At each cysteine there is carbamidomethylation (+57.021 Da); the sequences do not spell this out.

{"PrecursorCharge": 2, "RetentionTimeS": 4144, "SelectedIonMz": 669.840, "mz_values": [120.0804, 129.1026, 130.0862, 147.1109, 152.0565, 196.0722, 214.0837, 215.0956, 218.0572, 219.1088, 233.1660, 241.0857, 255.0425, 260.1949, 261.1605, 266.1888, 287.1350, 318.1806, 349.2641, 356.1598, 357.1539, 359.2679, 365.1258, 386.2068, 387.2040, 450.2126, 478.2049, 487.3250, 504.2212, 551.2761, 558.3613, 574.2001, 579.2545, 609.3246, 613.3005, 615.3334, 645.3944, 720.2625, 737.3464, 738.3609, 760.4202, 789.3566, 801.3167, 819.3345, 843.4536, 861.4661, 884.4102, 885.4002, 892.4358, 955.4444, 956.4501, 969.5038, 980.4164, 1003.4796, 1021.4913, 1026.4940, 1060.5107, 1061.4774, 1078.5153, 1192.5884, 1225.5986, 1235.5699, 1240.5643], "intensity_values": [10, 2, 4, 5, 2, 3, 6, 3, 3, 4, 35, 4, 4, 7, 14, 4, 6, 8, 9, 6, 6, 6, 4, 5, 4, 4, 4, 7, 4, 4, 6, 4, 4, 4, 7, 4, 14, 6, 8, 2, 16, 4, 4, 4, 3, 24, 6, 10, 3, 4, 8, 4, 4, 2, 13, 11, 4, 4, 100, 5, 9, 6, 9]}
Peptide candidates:
1. LFGCTDSAQVLK | secure
Molecular formula: C58H95N15O19S; Calculated mass: 1337.6649 Da; Intensity explained: 67%; Bonds covered: 11 of 11; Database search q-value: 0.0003; Termini: one end was not made by the enzyme; Residues whose order the peaks leave open: none
Assigned peaks: 1078.5153 = y10, 233.1660 = a2, 861.4661 = y8, 760.4202 = y7, 645.3944 = y6, 261.1605 = b2, 1021.4913 = y9, 120.0804 = imm(F), 1225.5986 = y11, 318.1806 = b3, 260.1949 = y2, 487.3250 = y4, 613.3005 = y11(2+), 359.2679 = y3, 287.1350 = internal-SAQ, 558.3613 = y5, 147.1109 = y1, 386.2068 = internal-SAQV, 1192.5884 = b11, 130.0862 = y1-17, 365.1258 = internal-FGC, 478.2049 = b4, 980.4164 = b9, 1061.4774 = b10-18, 579.2545 = b5, 1060.5107 = y10-18, 218.0572 = internal-GC, 843.4536 = y8-18, 129.1026 = y1-18, 1003.4796 = y9-18

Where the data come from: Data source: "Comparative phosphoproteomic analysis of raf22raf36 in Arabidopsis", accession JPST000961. Material from Arabidopsis thaliana was analysed. The sample was digested using trypsin. Instrument for these spectra: TripleTOF 5600.